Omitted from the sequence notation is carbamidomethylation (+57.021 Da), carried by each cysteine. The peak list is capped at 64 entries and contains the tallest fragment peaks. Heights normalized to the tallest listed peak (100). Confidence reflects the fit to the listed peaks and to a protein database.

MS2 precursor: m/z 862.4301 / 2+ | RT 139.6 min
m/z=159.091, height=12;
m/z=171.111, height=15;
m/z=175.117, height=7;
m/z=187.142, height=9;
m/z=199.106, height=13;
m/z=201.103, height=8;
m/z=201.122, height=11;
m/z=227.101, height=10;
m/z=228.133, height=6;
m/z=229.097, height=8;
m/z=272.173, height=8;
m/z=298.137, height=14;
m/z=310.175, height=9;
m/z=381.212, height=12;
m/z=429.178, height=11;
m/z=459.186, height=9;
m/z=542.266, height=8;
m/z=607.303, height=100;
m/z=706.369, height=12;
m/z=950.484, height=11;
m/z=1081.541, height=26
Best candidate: TPMEALMIMVPEAYK
Estimated probability: 99%
Chemical formula: C77H126N16O22S3
Cleavages seen: 8 of 14
Order taken from the database: T1-P2, M3-E4, A5-L6, I8-M9, P11-E12, Y14-K15
Interpreted peaks:
m/z 171.111: a2
m/z 199.106: b2
m/z 201.103: int PM-CO
m/z 227.101: int PE
m/z 229.097: int PM
m/z 298.137: int PEA
m/z 310.175: y2
m/z 381.212: y3
m/z 429.178: int PMEA
m/z 459.186: b4
m/z 607.303: y5
m/z 706.369: y6
m/z 950.484: y8
m/z 1081.541: y9

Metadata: Digest: trypsin. Recorded on Q Exactive.